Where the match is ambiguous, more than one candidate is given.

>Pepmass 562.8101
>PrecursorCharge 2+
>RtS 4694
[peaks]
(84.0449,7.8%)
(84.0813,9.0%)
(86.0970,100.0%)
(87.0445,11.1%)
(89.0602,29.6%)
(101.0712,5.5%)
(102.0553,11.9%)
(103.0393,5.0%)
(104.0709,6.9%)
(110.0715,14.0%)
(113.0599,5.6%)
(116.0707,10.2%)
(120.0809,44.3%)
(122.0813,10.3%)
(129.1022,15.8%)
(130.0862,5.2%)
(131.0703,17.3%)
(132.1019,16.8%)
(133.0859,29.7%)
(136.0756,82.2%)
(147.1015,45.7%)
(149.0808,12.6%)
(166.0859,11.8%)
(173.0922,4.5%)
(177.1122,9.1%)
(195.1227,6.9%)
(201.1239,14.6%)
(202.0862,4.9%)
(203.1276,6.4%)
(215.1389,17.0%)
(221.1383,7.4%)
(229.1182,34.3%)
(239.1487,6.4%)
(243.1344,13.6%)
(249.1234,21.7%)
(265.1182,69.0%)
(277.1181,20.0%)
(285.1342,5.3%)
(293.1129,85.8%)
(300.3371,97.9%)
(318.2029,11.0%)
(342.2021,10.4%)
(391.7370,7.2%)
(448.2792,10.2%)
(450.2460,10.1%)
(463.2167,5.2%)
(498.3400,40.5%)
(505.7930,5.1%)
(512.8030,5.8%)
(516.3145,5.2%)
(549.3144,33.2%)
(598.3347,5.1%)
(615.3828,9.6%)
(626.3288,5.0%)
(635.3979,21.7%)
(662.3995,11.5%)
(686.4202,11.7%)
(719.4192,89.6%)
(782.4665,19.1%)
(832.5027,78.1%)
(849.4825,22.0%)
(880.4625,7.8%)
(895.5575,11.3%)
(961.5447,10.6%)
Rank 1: YEIGIVRQF
Confidence: very high
Other contenders: -
PTMs: none
Molecular formula: C53H81N13O14
Calculated monoisotopic mass: 1123.6026 Da
Explained intensity: 51%
Source protein: Polyamine-transporting ATPase 13A3 (ATP13A3, Q9H7F0)
Location: 618-626
Taxon: Homo sapiens
Neutral mass: 1123.606 Da
Order not shown by the fragments: R7-Q8
Assignments:
- immonium E-18, 84.0449
- immonium L/I, 86.0970
- immonium Q, 101.0712
- immonium E, 102.0553
- immonium F, 120.0809
- immonium Y, 136.0756
- y1, 166.0859
- internal-EI-28, 215.1389
- internal-EI, 243.1344
- a2, 265.1182
- y2-17, 277.1181
- b2, 293.1129
- y3, 450.2460
- b4, 463.2167
- y4, 549.3144
- y5, 662.3995
- y6, 719.4192
- y7, 832.5027
- y8, 961.5447
Another precursor seems to contribute: VEIFHPLRL (2+), giving y1 132.1019, b2 229.1182, b3 342.2021, y4 498.3400, b5 626.3288, y5 635.3979, y6 782.4665

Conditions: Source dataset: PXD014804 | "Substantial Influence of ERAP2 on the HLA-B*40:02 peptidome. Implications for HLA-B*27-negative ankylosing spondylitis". Taxon: Homo sapiens. The sample: strain: HMy2.C1R transfected with HLA-B*40:02; material: B lymphoblastoid cells; extract: HLA class I-bound peptides (W6/32 immunoaffinity, acid elution). Note that the peptides were measured with no protease digestion. Data were collected with HCD fragmentation on Q Exactive.